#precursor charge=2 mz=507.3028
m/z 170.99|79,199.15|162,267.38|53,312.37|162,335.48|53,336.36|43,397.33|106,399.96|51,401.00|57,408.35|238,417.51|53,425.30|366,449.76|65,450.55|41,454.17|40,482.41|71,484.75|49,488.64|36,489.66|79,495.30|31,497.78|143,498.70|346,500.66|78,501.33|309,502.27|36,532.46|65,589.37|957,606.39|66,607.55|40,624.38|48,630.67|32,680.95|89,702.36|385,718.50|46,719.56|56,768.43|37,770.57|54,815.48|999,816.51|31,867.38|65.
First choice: VVILGDGNVK
Probability: 99%
Other candidates: nothing close
Cleavages seen: 6 of 9
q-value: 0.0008
Precursor neutral mass: 1012.591 Da
Residues whose order the peaks leave open: D6-N8
Fragment matches: 199.15 = b2 | 312.37 = b3 | 397.33 = a4 | 408.35 = y8++ or b4-NH3 | 425.30 = b4 | 482.41 = b5 | 498.70 = p-H2O++ | 532.46 = y5 | 589.37 = y6 | 702.36 = y7 | 768.43 = b8 | 815.48 = y8 | 816.51 = y8 13C | 867.38 = b9

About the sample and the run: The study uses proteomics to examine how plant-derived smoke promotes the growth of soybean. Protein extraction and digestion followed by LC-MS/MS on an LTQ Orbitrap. The sample: organism: Glycine max (soybean). Cleavage enzyme: trypsin. Instrument of acquisition: LTQ Orbitrap. Expect fragment mass errors of up to 0.5 m/z.